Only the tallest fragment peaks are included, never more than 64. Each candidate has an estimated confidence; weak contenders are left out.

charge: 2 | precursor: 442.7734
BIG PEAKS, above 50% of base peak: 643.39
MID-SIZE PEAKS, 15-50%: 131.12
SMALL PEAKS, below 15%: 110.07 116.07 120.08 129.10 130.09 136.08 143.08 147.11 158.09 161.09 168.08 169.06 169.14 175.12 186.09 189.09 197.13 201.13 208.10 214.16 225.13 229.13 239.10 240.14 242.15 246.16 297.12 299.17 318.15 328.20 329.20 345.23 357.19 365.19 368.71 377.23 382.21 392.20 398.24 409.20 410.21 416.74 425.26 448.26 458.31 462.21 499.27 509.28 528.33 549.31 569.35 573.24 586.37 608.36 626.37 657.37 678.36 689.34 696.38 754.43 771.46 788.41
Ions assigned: 175.12 is y(1) +R; 246.16 is y(2) +A; 345.23 is y(3) +V; 458.31 is y(4) +L; 586.37 is y(5) +Q; 643.39 is y(6) +G; 771.46 is y(7) +Q; 242.15 is b(2) +LQ; 299.17 is b(3) +G; 158.09 is y(1)-17; 229.13 is y(2)-17; 328.20 is y(3)-17; 569.35 is y(5)-17; 626.37 is y(6)-17; 754.43 is y(7)-17; 225.13 is b(2)-17; 410.21 is b(4)-17; 214.16 is a(2); 186.09 is int(QG); 398.24 is int(GQLV)
Hits:
1) LQGQLVAR 0.99
Modifications: none
Elemental formula: C38H69N13O11
Bond coverage: 7 of 7
Residues whose order the peaks leave open: none

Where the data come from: Derived from Homo sapiens. Fragmented by HCD.